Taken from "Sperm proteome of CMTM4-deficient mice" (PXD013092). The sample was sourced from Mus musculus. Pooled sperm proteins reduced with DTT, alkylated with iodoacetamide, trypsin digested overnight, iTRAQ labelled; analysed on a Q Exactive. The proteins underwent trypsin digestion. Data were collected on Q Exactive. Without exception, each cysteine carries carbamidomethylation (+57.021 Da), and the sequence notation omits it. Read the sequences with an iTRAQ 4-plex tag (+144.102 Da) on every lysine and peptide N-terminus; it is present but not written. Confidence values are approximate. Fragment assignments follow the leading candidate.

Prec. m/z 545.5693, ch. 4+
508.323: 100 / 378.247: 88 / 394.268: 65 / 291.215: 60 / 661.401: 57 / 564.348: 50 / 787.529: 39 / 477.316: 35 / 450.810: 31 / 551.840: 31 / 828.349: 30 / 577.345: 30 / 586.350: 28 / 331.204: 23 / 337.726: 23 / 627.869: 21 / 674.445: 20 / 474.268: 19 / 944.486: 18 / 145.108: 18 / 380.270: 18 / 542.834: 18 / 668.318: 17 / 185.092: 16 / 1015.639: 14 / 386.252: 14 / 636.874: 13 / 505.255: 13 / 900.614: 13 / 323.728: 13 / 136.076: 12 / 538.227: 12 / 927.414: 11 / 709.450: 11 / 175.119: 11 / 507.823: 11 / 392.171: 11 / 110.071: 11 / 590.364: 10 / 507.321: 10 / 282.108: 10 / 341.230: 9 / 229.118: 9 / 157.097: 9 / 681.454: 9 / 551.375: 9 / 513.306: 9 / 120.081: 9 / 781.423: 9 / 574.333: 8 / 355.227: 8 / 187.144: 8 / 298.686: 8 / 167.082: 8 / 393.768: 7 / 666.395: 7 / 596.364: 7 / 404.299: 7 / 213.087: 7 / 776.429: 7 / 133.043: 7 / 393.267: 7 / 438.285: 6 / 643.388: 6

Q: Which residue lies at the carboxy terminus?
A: K (lysine).

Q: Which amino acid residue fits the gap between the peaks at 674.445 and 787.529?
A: Gap of 113.084 observed, consistent with residue mass 113.084 for leucine or isoleucine (L/I).

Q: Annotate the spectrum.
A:
- y1, 291.215
- y2, 378.247
- y3, 477.316
- y4, 564.348
- y5, 661.401
- y5^2+, 331.204
- y6, 776.429
- b4, 674.445
- b4^2+, 337.726
- b5, 787.529
- b5^2+, 394.268
- b6, 900.614
- b6^2+, 450.810
- b7, 1015.639
- b7^2+, 508.323
- b8^2+, 551.840
- y5-H2O, 643.388
- b8-H2O^2+, 542.834
- b9-H2O^2+, 586.350
- b10-H2O^2+, 636.874
- int PS-CO, 157.097
- int PS-H2O, 167.082
- int PS, 185.092
- int DP, 213.087
- int ID, 229.118
- whole tag, 145.108

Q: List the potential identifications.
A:
  KGSLLIDSSTIDPSVSK, almost certain

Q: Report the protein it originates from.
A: 3-hydroxyisobutyrate dehydrogenase, mitochondrial (Hibadh, Q99L13), residues 124 to 140.